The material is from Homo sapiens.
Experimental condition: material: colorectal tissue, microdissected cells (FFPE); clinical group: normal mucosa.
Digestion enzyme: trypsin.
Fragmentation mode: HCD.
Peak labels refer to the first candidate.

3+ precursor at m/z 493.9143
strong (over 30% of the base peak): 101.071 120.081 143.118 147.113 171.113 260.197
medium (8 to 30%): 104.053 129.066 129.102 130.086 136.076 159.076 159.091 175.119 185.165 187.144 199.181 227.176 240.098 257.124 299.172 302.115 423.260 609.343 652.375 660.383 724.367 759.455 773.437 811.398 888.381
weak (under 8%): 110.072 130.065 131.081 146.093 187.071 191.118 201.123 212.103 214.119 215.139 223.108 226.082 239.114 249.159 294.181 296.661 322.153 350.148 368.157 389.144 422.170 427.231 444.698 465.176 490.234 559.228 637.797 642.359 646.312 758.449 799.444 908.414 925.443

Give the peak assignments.
143.118  a2
147.113  y1
260.197  y2
101.071  imm Q
171.113  b2
159.091  imm W
136.076  imm Y
130.086  y1-NH3
129.102  y1-H2O
609.343  y4
423.260  y3
724.367  y5
811.398  y6
257.124  internal-QQ
302.115  internal-DW
299.172  b3
465.176  internal-DWY
350.148  internal-WY
908.414  y7-NH3
925.443  y7
427.231  b4
389.144  internal-SDW
322.153  internal-WY-CO
296.661  y4-NH3^2
646.312  y10-H2O^2

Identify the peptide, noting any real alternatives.
GLQQQNSDWYLK (99%)

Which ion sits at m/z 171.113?
m/z 171.113 is b2: the first 2 residues (GL), charge 1+.

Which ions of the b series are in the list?
b2, b3 and b4.

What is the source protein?
Ras GTPase-activating-like protein IQGAP1 (IQGAP1, P46940), residues 337 to 348.

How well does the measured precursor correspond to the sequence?
That is an error of +3.8 ppm, since the calculated m/z is 493.9124.